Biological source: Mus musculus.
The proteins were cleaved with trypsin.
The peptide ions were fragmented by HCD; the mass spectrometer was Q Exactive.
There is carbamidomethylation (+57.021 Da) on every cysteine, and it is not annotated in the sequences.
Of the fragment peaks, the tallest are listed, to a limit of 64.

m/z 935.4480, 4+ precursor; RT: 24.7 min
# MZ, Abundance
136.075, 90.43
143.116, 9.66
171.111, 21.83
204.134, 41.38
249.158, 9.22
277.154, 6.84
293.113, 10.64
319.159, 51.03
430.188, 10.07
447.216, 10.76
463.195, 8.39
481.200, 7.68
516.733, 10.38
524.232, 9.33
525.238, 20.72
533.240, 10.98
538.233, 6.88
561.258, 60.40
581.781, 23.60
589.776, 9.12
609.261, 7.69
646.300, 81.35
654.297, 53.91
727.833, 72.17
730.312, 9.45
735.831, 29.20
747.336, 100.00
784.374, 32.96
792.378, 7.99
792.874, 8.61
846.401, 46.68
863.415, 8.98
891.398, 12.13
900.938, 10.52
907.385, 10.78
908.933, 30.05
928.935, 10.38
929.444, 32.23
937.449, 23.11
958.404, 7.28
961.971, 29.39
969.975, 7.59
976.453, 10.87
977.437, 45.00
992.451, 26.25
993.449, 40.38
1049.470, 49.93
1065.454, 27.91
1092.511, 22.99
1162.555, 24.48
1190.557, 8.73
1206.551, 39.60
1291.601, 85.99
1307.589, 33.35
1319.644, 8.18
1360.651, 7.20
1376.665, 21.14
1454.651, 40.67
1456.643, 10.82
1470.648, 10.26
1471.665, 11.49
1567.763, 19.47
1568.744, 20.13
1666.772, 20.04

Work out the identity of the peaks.
204.134: y2 +GK, 319.159: y3 +N[Deamidated], 447.216: y4 +Q, 561.258: y5 +N, 747.336: y6 +W, 846.401: y7 +V, 993.449: y8 +M[Oxidation], 1092.511: y9 +V, 1206.551: y10 +N, 1319.644: y11 +L, 1376.665: y12 +G, 908.933: y16²⁺, 937.449: y17²⁺ +G, 891.398: b7, 992.451: b8 +T, 1049.470: b9 +G, 525.238: b9²⁺, 1162.555: b10 +I, 581.781: b10²⁺, 1291.601: b11 +E, 646.300: b11²⁺, 1454.651: b12 +Y, 727.833: b12²⁺, 1567.763: b13 +I, 784.374: b13²⁺, 961.971: b17²⁺, 430.188: y4-NH3, 730.312: y6-NH3, 929.444: y8-CH4SO, 928.935: y17-NH3²⁺, 516.733: b9-NH3²⁺, 143.116: int(GI-CO), 171.111: int(GI), 249.158: int(YI-CO), 277.154: int(YI), 293.113: int(YE), 136.075: imm Y

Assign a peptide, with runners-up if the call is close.
RPMDVYETGIEYIVAQGPTNQGLNVM[Oxidation]VWNQN[Deamidated]GK (0.99)

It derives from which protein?
ADAMTS-like protein 2 (Adamtsl2, Q7TSK7), residues 288 to 320.

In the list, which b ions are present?
b7, b8, b9, b10, b11, b12, b13 and b17.